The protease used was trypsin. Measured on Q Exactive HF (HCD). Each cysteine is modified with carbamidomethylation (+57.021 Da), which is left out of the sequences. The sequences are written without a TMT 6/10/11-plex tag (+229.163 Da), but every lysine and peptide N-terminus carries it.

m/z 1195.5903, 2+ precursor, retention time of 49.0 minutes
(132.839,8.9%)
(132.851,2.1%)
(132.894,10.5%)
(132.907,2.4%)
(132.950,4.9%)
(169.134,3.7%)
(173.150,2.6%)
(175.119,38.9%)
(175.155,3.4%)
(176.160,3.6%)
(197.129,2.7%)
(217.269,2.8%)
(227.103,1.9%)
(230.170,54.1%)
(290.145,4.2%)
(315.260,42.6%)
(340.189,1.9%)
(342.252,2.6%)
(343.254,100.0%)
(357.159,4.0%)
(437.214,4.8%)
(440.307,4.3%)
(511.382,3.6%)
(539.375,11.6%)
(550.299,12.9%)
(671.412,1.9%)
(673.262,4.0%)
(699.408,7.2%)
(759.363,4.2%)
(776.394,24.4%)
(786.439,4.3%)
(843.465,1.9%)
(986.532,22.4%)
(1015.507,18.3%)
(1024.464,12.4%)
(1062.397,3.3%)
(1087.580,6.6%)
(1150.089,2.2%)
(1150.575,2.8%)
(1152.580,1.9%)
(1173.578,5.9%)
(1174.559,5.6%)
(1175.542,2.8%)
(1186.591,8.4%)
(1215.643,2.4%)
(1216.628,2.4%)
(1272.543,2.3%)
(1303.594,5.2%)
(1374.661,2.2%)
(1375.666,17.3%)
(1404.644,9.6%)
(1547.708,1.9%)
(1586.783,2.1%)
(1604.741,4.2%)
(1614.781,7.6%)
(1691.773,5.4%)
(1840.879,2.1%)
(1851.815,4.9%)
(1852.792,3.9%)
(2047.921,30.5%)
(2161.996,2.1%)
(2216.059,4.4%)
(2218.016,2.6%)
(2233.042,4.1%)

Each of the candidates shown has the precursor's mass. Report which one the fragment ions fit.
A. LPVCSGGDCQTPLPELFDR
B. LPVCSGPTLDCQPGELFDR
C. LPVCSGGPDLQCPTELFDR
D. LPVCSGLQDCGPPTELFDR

Option A. Matching the b and y ions to the spectrum gives 28 for A, 18 for B, 18 for C and 18 for D.

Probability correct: 0.99
Annotation: b1 (343.254), tag ion (230.170), a1 (315.260), y1 (175.119), y18 (2047.921), y6 (776.394), y8 (986.532), b8 (1015.507), y11 (1375.666), y4 (550.299), y18 2+ (1024.464), b3 (539.375), b11 (1404.644), p-H2O 2+ (1186.591), b13 (1614.781), b4 (699.408), y9 (1087.580), y15 (1691.773), b10 (1303.594), y16 (1851.815), y3 (437.214), b18 (2216.059), b2 (440.307), b5 (786.439), y14 (1604.741), y6-NH3 (759.363), y2 (290.145), internal-PVC (357.159), internal-PV-CO (169.134), a3 (511.382), b9 (1175.542), internal-PV (197.129), y10 (1215.643), a13 (1586.783), b15 (1840.879), y13 (1547.708), b6 (843.465), a4 (671.412), internal-PE (227.103), internal-LPE (340.189)